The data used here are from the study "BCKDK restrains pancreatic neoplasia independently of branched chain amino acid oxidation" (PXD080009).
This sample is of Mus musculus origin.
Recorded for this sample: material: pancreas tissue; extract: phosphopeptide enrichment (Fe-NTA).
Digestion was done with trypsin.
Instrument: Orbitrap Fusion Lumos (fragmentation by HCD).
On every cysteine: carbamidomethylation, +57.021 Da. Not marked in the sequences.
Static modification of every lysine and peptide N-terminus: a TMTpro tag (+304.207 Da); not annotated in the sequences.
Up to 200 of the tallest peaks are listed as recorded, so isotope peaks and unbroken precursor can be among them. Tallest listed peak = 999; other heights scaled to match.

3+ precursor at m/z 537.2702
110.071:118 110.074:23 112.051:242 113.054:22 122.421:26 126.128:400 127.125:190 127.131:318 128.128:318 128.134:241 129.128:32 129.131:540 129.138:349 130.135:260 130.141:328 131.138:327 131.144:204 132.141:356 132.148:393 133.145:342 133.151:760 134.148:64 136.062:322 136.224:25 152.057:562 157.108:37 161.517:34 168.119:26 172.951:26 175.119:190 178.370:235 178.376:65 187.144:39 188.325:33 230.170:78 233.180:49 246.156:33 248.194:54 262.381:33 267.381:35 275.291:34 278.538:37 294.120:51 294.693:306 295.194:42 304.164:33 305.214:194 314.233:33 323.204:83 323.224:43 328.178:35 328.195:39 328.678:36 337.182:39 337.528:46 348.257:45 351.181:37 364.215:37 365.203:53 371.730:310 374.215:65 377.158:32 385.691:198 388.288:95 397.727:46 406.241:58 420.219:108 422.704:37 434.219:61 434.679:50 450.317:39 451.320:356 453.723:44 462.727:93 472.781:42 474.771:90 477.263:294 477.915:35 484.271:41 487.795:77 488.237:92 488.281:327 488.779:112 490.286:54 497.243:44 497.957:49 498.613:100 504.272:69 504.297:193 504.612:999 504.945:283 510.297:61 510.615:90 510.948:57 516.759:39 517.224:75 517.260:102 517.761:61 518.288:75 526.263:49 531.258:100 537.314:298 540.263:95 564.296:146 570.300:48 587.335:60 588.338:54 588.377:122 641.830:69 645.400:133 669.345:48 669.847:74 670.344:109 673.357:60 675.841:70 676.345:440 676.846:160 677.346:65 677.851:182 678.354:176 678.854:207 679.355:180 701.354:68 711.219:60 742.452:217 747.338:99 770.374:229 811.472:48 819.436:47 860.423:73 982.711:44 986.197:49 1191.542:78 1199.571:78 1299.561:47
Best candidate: GDSHS(+79.97)PGHK
Match probability: 0.99
Elemental formula: C53[13C]14H107N16[15N]4O23P
Cleavages seen: 7 of 8
Source protein: Serine/arginine repetitive matrix protein 2 (Srrm2, Q8BTI8)
Species: Mus musculus
Residues whose order the peaks leave open: G1-D2
Matched peaks:
* 504.612 = precursor-H3PO4^3
* 133.151 = tag reporter
* 129.131 = tag reporter
* 126.128 = tag reporter
* 132.148 = tag reporter
* 132.141 = tag reporter
* 451.320 = y1
* 129.138 = tag reporter
* 133.145 = tag reporter
* 130.141 = tag reporter
* 131.138 = tag reporter
* 128.128 = tag reporter
* 127.131 = tag reporter
* 371.730 = y4^2
* 294.693 = y2^2
* 477.263 = b2
* 504.945 = precursor-H3PO4^3 13C
* 130.135 = tag reporter
* 128.134 = tag reporter
* 770.374 = b5-H3PO4
* 742.452 = y4
* 131.144 = tag reporter
* 385.691 = b5-H3PO4^2
* 305.214 = intact tag
* 127.125 = tag reporter
* 564.296 = b3
* 645.400 = y3
* 588.377 = y2
* 110.071 = H immonium
* 462.727 = b7-H3PO4^2
* 474.771 = y6-H3PO4^2
* 323.204 = y3^2
* 518.288 = y7-H3PO4^2
* 701.354 = b4
* 134.148 = tag reporter
* 434.219 = b6-H3PO4^2
* 673.357 = a4
* 406.241 = y5-H3PO4^2
* 434.679 = b5^2
* 811.472 = y5-H3PO4
* 295.194 = y2^2 13C
* 351.181 = b4^2
* 129.128 = tag reporter